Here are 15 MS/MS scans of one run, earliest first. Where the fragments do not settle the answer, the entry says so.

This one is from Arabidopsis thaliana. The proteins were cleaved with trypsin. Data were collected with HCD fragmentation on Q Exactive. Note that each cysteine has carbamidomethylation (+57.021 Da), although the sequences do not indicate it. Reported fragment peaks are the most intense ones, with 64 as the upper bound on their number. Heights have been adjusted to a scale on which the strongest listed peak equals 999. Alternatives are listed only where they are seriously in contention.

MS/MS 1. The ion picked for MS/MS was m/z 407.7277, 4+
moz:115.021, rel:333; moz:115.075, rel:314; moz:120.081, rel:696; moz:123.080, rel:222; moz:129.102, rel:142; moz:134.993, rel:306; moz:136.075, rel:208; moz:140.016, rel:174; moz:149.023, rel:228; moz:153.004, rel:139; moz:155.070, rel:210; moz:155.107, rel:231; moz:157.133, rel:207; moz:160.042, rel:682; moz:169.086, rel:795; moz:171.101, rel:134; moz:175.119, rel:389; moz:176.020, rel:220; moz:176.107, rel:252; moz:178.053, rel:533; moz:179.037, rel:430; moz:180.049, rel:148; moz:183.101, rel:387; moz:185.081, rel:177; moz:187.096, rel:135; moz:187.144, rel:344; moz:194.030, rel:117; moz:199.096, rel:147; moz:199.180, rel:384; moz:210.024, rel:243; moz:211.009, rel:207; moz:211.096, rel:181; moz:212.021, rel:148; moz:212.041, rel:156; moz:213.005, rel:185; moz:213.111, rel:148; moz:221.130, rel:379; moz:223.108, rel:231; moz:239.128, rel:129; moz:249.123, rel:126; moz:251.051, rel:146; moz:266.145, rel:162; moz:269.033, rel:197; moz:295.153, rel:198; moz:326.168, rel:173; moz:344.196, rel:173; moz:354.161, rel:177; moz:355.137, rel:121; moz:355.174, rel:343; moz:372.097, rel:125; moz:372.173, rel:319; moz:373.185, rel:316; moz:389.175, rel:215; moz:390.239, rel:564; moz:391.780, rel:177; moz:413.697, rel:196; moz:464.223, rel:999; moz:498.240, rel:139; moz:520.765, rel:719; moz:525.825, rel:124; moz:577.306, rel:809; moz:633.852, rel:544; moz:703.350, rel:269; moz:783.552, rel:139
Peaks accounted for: y1 +R 175.12 | y4 +EGH 498.24 | y7(2+) +GRD 413.70 | y8(2+) +T 464.22 | y9(2+) +L 520.77 | y10(2+) +L 577.31 | y11(2+) +I 633.85 | b2 +FT 249.12 | y2-NH3 295.15 | b3-H2O 344.20 | a2 221.13 | imm F 120.08
Top candidate: FTIILLTGRDEGHR [confident, 99%]
Mods: none | Chemical formula: C72H118N22O21

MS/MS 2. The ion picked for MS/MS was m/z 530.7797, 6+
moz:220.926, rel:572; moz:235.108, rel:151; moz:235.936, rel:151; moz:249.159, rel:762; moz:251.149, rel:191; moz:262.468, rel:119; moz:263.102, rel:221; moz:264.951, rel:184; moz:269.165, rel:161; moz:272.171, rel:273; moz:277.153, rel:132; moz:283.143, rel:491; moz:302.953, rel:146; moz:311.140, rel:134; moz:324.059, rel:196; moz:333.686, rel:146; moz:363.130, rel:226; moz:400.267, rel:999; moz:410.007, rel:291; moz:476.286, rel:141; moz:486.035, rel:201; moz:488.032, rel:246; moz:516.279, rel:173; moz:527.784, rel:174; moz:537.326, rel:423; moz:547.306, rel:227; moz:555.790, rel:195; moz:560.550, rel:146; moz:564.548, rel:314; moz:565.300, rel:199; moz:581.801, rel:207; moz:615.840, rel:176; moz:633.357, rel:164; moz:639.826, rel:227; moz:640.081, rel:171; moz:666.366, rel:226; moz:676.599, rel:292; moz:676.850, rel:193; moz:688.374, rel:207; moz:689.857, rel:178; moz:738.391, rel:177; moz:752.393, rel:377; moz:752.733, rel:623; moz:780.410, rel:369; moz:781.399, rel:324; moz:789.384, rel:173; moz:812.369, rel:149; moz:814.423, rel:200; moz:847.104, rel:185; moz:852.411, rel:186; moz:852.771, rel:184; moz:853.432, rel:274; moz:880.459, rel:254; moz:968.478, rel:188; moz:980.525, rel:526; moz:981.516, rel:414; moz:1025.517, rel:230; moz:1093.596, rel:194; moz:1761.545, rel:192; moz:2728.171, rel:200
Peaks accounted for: y3 +PRK 400.27 | y4 +H 537.33 | y4(2+) 269.17 | y5 +E 666.37 | y5(2+) 333.69 | y6 +N 780.41 | y8 +TV 980.53 | y9 +L 1093.60 | y9(2+) 547.31 | y10(2+) +H 615.84 | y16(3+) 633.36 | y19(3+) +GHY 752.39 | y21(3+) +SV 814.42 | y22(3+) +D 852.77 | b4 476.29 | b6 +FD 738.39 | b9 +SVG 981.52 | prec-NH3(6+) 527.78 | y19(3+)+i 752.73
Top candidate: AKLYFDSVGHYSRPDVLHLTVNEHPRK picked at isotope +1 [possible, 50%] or AKLYFDSVGHYSR[Deamidated]PDVLHLTVNEHPRK [unlikely, 15%]

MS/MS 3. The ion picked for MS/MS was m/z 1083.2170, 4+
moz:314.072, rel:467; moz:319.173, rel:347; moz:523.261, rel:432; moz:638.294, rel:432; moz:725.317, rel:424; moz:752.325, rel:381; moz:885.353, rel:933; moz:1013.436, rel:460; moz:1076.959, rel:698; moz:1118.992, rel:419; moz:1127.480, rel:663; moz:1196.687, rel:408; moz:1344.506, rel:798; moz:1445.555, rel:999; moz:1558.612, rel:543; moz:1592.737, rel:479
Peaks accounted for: y3 +SGR 319.17 | y5 +GF 523.26 | y6 +D 638.29 | y7 +S 725.32 | y8 +C 885.35 | y12 1344.51 | y13 +T 1445.56 | b19(2+) 1076.96 | b20(2+) +T 1127.48
Top candidate: LCGSAKDQDQFAYHMSNAQTWTSAALTDENTCSDGFSGR picked at isotope +2 [possible, 60%]

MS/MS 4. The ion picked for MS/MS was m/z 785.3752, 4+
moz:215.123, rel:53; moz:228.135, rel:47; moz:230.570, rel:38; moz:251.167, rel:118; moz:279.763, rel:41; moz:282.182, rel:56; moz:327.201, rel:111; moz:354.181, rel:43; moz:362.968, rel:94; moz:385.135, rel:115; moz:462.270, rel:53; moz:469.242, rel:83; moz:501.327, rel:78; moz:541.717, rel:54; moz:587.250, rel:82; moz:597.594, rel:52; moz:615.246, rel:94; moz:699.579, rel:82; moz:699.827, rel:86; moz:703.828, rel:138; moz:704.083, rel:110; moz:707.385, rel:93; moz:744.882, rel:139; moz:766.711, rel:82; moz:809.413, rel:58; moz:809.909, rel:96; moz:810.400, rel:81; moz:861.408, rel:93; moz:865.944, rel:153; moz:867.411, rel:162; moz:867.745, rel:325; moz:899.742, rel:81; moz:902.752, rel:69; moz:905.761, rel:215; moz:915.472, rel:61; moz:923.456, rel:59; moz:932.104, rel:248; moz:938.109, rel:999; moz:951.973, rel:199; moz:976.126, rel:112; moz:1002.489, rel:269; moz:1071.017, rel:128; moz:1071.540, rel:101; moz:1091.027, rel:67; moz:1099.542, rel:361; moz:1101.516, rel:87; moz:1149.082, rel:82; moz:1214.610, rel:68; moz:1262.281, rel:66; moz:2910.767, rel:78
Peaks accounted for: y4 501.33 | y4(2+) 251.17 | y14(2+) 744.88 | y15(2+) +E 809.41 | y16(2+) +I 865.94 | y17(2+) +D 923.46 | y18(2+) +G 951.97 | y19(2+) +T 1002.49 | y20(2+) +H 1071.02 | y21(2+) +G 1099.54 | y22(2+) +V 1149.08 | y23(2+) +M 1214.61 | y25(3+) +GD 867.41 | y26(3+) +N[Deamidated] 905.76 | y27(3+) +P 938.11 | y27(4+) 703.83 | b3 +VNL 327.20 | b17(2+) 861.41 | b27(3+) 932.10 | y10-NH3 1101.52 | y21-NH3(2+) 1091.03 | internal NL 228.14 | internal PN[Deamidated]GD 385.14 | internal PN[Deamidated]GDMV 615.25 | y27(4+)+i 704.08 | y15(2+)+i 809.91 | y25(3+)+i 867.75
Top candidate: VNLPN[Deamidated]GDMVGHTGDIEATVVACEAADRAVR [probable, 85%]
Mods: deamidation on N5 | Chemical formula: C129H212N40O47S2

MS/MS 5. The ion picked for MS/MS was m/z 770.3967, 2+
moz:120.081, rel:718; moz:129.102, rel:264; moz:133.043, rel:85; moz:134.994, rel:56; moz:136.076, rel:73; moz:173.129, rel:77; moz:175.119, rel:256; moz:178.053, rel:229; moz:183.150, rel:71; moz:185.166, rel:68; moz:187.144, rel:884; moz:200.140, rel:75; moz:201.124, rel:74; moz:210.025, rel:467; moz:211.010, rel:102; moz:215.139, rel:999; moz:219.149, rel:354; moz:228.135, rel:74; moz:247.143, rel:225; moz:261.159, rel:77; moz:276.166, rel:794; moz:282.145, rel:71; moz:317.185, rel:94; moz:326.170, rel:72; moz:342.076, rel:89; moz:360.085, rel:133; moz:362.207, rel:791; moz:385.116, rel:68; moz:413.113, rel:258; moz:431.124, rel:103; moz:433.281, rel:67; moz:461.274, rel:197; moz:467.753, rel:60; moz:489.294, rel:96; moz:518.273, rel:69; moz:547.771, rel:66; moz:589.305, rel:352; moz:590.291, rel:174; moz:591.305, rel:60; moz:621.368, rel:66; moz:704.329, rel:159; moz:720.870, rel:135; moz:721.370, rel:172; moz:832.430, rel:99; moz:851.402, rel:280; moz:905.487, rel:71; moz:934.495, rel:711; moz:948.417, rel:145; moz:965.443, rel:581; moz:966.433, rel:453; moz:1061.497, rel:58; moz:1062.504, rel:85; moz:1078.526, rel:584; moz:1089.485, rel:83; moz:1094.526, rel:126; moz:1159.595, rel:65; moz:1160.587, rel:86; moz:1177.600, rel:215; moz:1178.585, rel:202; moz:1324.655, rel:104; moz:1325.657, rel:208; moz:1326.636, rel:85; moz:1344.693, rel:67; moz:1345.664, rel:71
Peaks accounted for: y1 +R 175.12 | y2 +T 276.17 | y4 +QN 518.27 | y5 +A 589.31 | y6 +D 704.33 | y7 +F 851.40 | y8 +N 965.44 | y9 +I 1078.53 | y10 +V 1177.60 | y11 +F 1324.66 | b2 +TL 215.14 | b3 +F 362.21 | b4 +V 461.27 | y8-NH3 948.42 | y9-NH3 1061.50 | a2 187.14 | a4 433.28 | internal IN-CO 200.14 | internal FV-CO 219.15 | internal IN 228.14 | internal FV 247.14 | internal LF 261.16 | imm F 120.08 | y9-NH3+i 1062.50 | y11+i 1325.66
Top candidate: TLFVINFDAQNTR picked at isotope +1 [probable, 90%]
Mods: none | Chemical formula: C69H107N19O21

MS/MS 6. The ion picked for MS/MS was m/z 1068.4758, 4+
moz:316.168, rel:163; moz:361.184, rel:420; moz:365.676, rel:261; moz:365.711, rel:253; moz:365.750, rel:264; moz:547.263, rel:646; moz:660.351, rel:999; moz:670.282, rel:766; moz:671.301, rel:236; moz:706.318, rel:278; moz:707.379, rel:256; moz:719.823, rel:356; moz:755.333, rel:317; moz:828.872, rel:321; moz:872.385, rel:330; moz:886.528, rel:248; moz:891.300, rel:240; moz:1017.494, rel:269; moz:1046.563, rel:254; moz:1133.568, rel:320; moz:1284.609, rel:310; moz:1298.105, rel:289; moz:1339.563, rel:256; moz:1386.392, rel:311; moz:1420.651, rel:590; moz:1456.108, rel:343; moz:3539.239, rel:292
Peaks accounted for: y3 +DAR 361.18 | y4 +W 547.26 | y5 +L 660.35 | y7 +LI 886.53 | y8 +C 1046.56 | y9 +S 1133.57 | y12 +GDD 1420.65 | b12 1339.56 | b12(2+) 670.28 | b13(2+) +V 719.82 | b14(2+) +A 755.33 | b15(2+) +F 828.87 | b16(2+) +S 872.39
Top candidate: GVYHGHEDTVEDVAFSPTSAQEFCSVGDDSCLILWDAR picked at isotope +1 [probable, 90%]
Mods: only the fixed ones | Chemical formula: C184H269N49O65S2

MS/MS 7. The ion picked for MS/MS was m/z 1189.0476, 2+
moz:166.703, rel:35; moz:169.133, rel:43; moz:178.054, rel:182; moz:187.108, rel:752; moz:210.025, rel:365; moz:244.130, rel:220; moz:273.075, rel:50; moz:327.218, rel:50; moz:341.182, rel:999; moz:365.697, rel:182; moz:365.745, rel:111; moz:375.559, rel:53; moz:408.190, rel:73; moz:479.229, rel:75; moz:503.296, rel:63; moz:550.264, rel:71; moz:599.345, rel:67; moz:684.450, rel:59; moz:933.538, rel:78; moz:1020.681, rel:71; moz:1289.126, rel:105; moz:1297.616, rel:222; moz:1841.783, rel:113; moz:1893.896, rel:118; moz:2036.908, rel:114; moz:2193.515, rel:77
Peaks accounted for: y2 +PA 187.11 | y3 +G 244.13 | y4 +P 341.18 | b4 479.23 | b5 +A 550.26 | b17 2036.91 | internal PFY 408.19
Top candidate: APFYAYYKDFDIEGCPVPGPA [probable, 90%]
Mods: only the fixed ones | Chemical formula: C113H153N23O32S

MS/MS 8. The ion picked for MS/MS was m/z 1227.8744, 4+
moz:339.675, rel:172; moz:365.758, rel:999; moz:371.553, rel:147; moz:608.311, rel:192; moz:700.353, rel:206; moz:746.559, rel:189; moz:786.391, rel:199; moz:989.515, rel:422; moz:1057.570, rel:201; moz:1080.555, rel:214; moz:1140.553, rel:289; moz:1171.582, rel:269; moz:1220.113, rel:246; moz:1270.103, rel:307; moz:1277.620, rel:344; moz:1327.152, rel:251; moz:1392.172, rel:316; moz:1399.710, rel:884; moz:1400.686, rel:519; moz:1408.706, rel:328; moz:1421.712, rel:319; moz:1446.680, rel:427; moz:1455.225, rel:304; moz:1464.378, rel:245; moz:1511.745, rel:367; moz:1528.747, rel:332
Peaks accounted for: y11 1399.71 | y11(2+) 700.35 | y12 +E 1528.75 | y20(2+) 1220.11 | y21(2+) +D 1277.62 | y22(2+) +V 1327.15 | y24(2+) +QQ 1455.23 | y25(2+) +L 1511.75 | y24-NH3(2+) 1446.68
Top candidate: FLEQQNQVLQTKWELLQQVDTSTRTHNLEPYFESFINNLR picked at isotope +1 [possible, 50%]

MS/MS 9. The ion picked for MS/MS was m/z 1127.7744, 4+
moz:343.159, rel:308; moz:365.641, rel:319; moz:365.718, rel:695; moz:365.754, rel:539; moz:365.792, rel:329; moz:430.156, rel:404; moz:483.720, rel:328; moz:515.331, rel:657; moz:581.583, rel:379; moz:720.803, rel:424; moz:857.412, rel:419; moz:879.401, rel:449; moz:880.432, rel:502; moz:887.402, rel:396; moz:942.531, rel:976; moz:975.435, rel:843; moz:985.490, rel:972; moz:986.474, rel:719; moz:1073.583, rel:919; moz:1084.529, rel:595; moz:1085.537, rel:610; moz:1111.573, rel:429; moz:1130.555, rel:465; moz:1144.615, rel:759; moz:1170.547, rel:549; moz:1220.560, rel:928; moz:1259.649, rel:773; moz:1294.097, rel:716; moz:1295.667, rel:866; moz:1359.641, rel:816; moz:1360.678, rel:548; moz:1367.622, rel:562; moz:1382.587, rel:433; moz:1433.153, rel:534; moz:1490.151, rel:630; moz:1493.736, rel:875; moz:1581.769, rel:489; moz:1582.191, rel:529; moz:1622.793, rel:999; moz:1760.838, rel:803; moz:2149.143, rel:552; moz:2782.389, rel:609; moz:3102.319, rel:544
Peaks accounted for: y4 515.33 | y8 942.53 | y9 +M 1073.58 | y10 +A 1144.62 | y11 +D 1259.65 | y13 +SF 1493.74 | y14 +E 1622.79 | y15(2+) +H 880.43 | y21(2+) 1220.56 | y22(2+) +F 1294.10 | y23(2+) +F 1367.62 | y27(2+) 1582.19 | b15(2+) 887.40 | b7-NH3 857.41 | b8-H2O 985.49 | b8-NH3 986.47 | b9-H2O 1084.53 | b9-NH3 1085.54 | internal NEV 343.16 | internal EGQD 430.16
Top candidate: QFDQKLNEVLEGQDEFFTSYDDVHESFDAMGLQENLLR picked at isotope +1 [probable, 90%]
Mods: none | Chemical formula: C198H292N50O69S

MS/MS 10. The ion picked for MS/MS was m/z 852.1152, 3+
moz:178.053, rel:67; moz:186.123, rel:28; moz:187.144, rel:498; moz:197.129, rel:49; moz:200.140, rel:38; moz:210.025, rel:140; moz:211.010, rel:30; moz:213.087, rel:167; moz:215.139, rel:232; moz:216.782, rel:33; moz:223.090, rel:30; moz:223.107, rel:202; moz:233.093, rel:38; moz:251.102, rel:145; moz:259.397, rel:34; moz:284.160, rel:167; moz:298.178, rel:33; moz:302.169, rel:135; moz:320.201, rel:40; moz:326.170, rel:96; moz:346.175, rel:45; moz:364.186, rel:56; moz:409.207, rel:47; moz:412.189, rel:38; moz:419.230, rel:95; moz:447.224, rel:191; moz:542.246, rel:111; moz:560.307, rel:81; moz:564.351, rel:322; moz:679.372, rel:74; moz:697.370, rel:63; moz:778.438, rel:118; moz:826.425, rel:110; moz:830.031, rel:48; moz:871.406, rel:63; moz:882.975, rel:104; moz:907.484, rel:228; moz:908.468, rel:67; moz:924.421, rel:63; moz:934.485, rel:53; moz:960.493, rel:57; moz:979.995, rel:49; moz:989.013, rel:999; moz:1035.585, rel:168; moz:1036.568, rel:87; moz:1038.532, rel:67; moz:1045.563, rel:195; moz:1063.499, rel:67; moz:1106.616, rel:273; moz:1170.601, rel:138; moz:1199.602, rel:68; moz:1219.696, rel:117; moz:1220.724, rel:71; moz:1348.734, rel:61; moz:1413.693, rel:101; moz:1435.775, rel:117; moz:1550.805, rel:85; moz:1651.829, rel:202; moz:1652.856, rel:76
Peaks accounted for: y4 564.35 | y5 +D 679.37 | y6 +V 778.44 | y7 +E 907.48 | y8 +K 1035.59 | y9 +A 1106.62 | y10 +L 1219.70 | y11 +E 1348.73 | y12 +S 1435.78 | y13 +D 1550.81 | y14 +T 1651.83 | y14(2+) 826.43 | y15(2+) +L 882.98 | y17(2+) +PD 989.01 | y18(2+) +L 1045.56 | y20(2+) +SY 1170.60 | b2 +TL 215.14 | b3 +S 302.17 | y17-H2O(2+) 980.00 | y18-H2O(2+) 1036.57 | b2-H2O 197.13 | b3-H2O 284.16 | b4-H2O 447.22 | b5-H2O 560.31 | a2 187.14 | internal AK 200.14 | internal PD 213.09 | internal SY-CO 223.11 | internal SY-H2O 233.09 | internal SY 251.10 | internal LPD 326.17 | internal LSY-H2O 346.18 | internal LSY 364.19 | internal PDLTD 542.25
Top candidate: TLSYLPDLTDSELAKEVDYLIR [confident, 99%]
Mods: none | Chemical formula: C115H184N26O39

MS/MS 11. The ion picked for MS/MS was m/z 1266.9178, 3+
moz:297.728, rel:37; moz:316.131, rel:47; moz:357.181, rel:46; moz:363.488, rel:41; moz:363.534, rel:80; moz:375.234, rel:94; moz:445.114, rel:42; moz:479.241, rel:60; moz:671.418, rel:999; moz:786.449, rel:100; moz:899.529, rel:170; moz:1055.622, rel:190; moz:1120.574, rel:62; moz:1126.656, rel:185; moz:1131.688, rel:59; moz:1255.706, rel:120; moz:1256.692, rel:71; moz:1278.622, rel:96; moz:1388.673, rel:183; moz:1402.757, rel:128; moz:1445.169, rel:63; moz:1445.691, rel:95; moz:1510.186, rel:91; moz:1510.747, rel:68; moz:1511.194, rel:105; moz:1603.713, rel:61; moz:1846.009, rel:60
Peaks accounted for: y3 +VTR 375.23 | y6 +PAK 671.42 | y7 +D 786.45 | y8 +I 899.53 | y10 +GV 1055.62 | y11 +A 1126.66 | y12 +E 1255.71 | y13 +F 1402.76 | y20(2+) 1120.57 | y23(2+) +NAM 1278.62 | y25(2+) +GY 1388.67 | y26(2+) +N 1445.69 | y27(2+) +E 1510.19 | b4 479.24 | internal WE 316.13
Top candidate: IMFSDWENGYNAMTDTYEN[Deamidated]LFEAGVIDPAKVTR [possible, 40%] or IMFSDWENGYN[Deamidated]AMTDTYENLFEAGVIDPAKVTR [unlikely, 30%] or IMFSDWEN[Deamidated]GYNAMTDTYENLFEAGVIDPAKVTR [unlikely, 5%]
The site of the modification is ambiguous.

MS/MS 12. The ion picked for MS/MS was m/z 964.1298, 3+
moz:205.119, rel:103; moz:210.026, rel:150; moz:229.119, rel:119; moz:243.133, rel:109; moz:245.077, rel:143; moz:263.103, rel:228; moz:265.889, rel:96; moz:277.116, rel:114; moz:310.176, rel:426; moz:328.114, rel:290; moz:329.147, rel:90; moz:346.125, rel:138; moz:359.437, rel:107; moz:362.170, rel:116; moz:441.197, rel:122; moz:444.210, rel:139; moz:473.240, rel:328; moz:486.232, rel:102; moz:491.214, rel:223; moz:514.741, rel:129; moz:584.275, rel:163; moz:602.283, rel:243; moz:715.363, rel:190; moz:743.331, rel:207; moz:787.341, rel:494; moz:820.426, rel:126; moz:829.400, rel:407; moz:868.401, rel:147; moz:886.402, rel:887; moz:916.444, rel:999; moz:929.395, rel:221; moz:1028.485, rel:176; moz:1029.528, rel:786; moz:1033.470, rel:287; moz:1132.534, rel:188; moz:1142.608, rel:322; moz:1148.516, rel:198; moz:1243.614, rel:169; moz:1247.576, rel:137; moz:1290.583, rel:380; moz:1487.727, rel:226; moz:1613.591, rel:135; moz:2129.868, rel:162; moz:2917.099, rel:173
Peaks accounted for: y2 +YK 310.18 | y3 +Y 473.24 | y4 +E 602.28 | y5 +I 715.36 | y6 +N 829.40 | y7 +S 916.44 | y8 +L 1029.53 | y9 +L 1142.61 | y12 +DET 1487.73 | b4 329.15 | b8 743.33 | b10 +WV 1028.49 | b10(2+) 514.74 | b12 +FD 1290.58 | y4-H2O 584.28 | internal DI 229.12 | internal IE 243.13 | internal DE 245.08 | internal FD 263.10 | internal DET-H2O 328.11 | internal DET 346.13 | internal VFD 362.17 | internal SNIE 444.21 | internal FDID 491.21
Top candidate: VGGDGK[Carbamyl]DAWVFDIDETLLSNIEYYK [possible, 45%] or [Carbamyl]-VGGDGKDAWVFDIDETLLSNIEYYK [possible, 40%]
The site of the modification is ambiguous.

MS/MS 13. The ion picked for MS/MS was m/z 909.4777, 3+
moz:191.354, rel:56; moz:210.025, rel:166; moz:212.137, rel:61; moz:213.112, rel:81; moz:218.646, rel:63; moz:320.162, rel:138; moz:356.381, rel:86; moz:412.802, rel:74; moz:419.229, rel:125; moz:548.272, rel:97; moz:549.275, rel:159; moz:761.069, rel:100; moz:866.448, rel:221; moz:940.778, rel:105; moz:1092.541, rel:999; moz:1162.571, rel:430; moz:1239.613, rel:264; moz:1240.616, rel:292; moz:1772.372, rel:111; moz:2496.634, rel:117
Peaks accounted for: y5 549.28 | y8 +GFI 866.45 | y10 +PE 1092.54 | y11 +F 1239.61 | b2 +[Carbamyl]-YI 320.16 | b3 +V 419.23 | b4 +E 548.27 | b11 1162.57 | y11+i 1240.62
Top candidate: [Carbamyl]-YIVEAASKGAELVLFPEGFIGGYPR [possible, 40%]

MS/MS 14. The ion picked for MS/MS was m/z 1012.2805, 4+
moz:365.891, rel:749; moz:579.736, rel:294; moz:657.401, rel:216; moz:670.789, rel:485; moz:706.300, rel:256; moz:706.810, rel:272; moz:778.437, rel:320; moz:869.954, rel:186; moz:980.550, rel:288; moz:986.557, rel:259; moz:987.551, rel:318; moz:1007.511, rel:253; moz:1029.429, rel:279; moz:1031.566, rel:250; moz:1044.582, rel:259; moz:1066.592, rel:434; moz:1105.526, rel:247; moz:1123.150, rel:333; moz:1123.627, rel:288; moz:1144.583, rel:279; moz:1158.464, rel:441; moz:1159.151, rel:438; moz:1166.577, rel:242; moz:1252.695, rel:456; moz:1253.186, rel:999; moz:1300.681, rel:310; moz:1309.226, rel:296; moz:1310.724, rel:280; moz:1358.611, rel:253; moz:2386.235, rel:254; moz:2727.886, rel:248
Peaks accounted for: y7 778.44 | y9 +NN[Deamidated] 1007.51 | y18(2+) 980.55 | y20(2+) +AT 1066.59 | y21(2+) +I 1123.15 | y24(2+) +GMA 1252.70 | y25(2+) +L 1309.23 | b8 1029.43 | b9 +E 1158.46 | b11 +LS 1358.61 | b36(3+) 1300.68 | y24(2+)+i 1253.19
Top candidate: YMQQYTDVELSALGMAIATVVTVAEILKNN[Deamidated]GFAVEKK [likely, 80%] or YMQQYTDVELSALGMAIATVVTVAEILKN[Deamidated]NGFAVEKK [unlikely, 5%]
The site of the modification is ambiguous.

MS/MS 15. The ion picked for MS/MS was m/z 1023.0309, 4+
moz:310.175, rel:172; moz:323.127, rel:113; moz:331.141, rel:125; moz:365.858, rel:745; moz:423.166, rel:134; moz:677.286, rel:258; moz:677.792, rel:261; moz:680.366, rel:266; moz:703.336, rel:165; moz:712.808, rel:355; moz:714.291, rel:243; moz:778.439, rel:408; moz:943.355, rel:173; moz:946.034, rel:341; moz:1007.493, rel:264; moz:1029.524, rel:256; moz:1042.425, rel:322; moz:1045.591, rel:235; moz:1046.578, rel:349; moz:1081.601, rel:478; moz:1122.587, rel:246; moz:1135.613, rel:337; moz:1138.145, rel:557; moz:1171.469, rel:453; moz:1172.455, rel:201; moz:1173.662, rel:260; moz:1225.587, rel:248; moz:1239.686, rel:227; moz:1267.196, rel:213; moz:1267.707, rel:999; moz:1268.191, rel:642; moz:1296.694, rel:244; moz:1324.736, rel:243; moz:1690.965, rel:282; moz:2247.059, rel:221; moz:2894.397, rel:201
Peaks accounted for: y7 778.44 | y10 +KNN[Deamidated] 1135.61 | y15 1690.97 | y17(2+) +VT 946.03 | y20(2+) +ATV 1081.60 | y21(2+) +I 1138.15 | y22(2+) +A 1173.66 | y24(2+) +GM 1267.71 | b3 +YMQ 423.17 | b5 +QY 714.29 | b7 +ND 943.36 | b8 +V 1042.43 | b9 +E 1171.47
Top candidate: YMQQYNDVELSALGMAIATVVTVTEILKNN[Deamidated]GFAVEKK [probable, 85%]
Mods: deamidation on N30 | Chemical formula: C182H294N44O58S2